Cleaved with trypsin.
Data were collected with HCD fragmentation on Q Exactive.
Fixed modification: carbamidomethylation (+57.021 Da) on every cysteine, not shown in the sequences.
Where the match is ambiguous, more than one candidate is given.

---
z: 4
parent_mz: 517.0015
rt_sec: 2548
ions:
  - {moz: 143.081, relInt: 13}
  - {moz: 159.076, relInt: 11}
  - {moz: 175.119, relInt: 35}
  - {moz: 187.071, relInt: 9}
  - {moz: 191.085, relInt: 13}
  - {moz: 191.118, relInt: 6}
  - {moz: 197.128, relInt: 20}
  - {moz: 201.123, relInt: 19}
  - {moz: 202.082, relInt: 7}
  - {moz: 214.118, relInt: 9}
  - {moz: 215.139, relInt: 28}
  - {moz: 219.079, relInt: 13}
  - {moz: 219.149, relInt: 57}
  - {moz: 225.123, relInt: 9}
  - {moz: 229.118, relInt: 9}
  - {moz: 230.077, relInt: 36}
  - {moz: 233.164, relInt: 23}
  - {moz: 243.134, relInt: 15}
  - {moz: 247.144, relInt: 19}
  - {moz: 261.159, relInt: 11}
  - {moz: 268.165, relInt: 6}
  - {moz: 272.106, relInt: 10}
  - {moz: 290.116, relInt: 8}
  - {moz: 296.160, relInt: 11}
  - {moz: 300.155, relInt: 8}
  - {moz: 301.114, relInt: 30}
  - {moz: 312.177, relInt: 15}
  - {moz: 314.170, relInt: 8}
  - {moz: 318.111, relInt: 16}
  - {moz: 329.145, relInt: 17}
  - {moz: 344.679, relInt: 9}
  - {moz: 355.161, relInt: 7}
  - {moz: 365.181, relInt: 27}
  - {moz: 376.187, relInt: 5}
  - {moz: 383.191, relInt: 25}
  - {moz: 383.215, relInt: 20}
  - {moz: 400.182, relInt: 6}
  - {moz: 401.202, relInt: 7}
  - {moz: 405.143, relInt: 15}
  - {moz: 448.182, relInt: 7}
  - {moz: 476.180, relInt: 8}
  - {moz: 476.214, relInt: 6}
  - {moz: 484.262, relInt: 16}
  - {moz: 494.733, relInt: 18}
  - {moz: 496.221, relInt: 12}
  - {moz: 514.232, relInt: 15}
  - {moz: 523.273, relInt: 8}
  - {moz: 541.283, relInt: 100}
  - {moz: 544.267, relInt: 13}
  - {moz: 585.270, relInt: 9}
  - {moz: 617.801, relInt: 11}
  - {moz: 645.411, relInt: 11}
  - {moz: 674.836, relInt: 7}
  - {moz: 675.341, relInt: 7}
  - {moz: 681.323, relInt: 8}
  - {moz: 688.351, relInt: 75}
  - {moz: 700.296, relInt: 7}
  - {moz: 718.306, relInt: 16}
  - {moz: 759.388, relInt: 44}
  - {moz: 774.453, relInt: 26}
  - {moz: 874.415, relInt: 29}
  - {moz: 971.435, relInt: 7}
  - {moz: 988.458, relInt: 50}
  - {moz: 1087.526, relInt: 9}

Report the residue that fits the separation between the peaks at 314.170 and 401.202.
The spacing of 87.032 matches serine (S), whose residue mass is 87.032.

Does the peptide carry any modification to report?
No, none.

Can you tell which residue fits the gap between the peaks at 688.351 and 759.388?
The gap amounts to 71.037; the matching residue is alanine (A) at residue mass 71.037.

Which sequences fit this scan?
ELASMADIFVNDAFGTAHR
Assignment confidence: 0.99

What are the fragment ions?
159.076: int(AS)
175.119: y1+
187.071: int(AD)
191.085: int(SM-CO)
201.123: int(DI-CO)
202.082: int(ND-CO)
214.118: int(VN)
215.139: a2+
219.079: int(SM)
219.149: int(FV-CO)
225.123: b2-H2O+
229.118: int(DI)
230.077: int(ND)
233.164: int(IF-CO)
243.134: b2+
247.144: int(FV)
261.159: int(IF)
272.106: int(ASM-H2O)
290.116: int(ASM)
296.160: b3-H2O+
300.155: int(ADI)
301.114: int(NDA)
312.177: y2+
314.170: b3+
318.111: int(MAD)
329.145: int(VND)
344.679: y6++
376.187: int(DIF)
383.191: b4-H2O+
383.215: y3+
400.182: int(VNDA)
401.202: b4+
405.143: int(SMAD)
448.182: int(NDAF)
476.214: int(FVND)
484.262: y4+
494.733: y9++
514.232: b5-H2O+
523.273: y5-H2O+
541.283: y5+
544.267: y10++
585.270: b6-H2O+
617.801: y11++
688.351: y6+
700.296: b7-H2O+
718.306: b7+
759.388: y7+
874.415: y8+
971.435: y9-NH3+
988.458: y9+
1087.526: y10+

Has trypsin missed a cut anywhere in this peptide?
None present.